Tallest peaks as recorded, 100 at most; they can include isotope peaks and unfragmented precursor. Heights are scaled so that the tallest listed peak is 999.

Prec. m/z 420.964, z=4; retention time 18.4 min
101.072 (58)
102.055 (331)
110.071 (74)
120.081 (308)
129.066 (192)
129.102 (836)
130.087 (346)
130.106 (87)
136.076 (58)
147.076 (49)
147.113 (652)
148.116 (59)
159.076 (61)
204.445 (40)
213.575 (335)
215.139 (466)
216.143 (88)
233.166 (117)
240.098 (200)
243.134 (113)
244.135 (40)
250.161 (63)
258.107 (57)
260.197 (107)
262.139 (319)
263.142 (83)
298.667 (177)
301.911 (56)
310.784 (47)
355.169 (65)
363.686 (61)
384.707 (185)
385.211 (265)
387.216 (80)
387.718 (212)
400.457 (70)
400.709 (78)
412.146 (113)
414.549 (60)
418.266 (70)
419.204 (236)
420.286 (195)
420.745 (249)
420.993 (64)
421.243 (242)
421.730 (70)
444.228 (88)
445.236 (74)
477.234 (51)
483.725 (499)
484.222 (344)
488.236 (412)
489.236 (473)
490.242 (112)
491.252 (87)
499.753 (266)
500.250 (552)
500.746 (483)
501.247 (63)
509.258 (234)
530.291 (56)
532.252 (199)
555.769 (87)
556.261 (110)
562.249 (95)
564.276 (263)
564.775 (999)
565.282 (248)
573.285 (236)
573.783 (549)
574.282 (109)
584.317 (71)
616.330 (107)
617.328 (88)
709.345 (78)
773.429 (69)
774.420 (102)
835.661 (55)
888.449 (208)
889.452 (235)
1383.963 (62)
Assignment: SRAQEHQEPAESALK
Probability: 99%
Other contenders: none found
PTMs: none; Elemental formula: C69H113N23O26; Explained intensity: 26%; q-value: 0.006; From protein: Ubiquinone biosynthesis O-methyltransferase, mitochondrial (Coq3, Q8BMS4); Protein positions: 334-348; Protein's organism: Mus musculus; Precursor neutral mass: 1679.827 Da
Assigned peaks: 101.072: Imm-Q, 102.055: Imm-E, 110.071: Imm-H, 129.102: y1-H2O, 130.087: y1-NH3, 130.106: y1-H2O iso1, 147.113: y1, 148.116: y1 iso1, 260.197: y2, 355.169: b6²⁺, 418.266: y4, 419.204: b7²⁺, 483.725: b8²⁺, 484.222: b8²⁺ iso1, 530.291: y5-NH3, 532.252: b9²⁺, 709.345: b6

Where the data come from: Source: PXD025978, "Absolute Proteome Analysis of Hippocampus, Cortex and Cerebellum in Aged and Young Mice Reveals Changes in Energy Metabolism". The sample originates from Mus musculus. Recorded for this sample: strain: C57BL/10J; extract: SDS lysate, MED FASP LysC and trypsin digest. Protease: trypsin. Spectra from Q Exactive HF, fragmentation method HCD.